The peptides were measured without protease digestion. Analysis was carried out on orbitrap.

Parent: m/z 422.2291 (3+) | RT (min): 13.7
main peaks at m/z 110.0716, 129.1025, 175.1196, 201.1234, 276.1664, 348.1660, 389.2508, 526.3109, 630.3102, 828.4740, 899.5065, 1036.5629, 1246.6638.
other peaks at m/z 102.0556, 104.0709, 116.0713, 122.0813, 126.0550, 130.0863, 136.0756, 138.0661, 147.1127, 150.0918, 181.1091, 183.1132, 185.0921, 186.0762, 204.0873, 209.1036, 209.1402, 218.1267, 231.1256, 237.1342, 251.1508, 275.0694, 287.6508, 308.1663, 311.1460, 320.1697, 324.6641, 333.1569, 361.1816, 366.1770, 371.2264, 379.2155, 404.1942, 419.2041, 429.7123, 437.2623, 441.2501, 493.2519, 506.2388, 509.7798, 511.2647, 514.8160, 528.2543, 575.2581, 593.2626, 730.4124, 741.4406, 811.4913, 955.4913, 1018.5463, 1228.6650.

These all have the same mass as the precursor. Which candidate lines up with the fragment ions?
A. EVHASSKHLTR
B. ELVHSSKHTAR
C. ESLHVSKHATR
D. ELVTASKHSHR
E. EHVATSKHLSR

It is A, EVHASSKHLTR. Series b and y, matched ions: 10 for A, 1 for B, 2 for C, 1 for D and 4 for E.

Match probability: 0.99
Explained peaks:
102.0556 a1
110.0716 immonium H
175.1196 y1
181.1091 internal HA-CO
201.1234 a2
209.1036 internal HA
209.1402 internal VH-CO
237.1342 internal VH
251.1508 internal HL
276.1664 y2
348.1660 b3-H2O
361.1816 b7-H2O++
366.1770 b3
371.2264 y6++
379.2155 y10+++
389.2508 y3
419.2041 b4-H2O
429.7123 b8-H2O++
441.2501 y8-H2O++
506.2388 b5-H2O
509.7798 y9-H2O++
526.3109 y4
593.2626 b6-H2O
741.4406 y6
828.4740 y7
899.5065 y8
1018.5463 y9-H2O
1036.5629 y9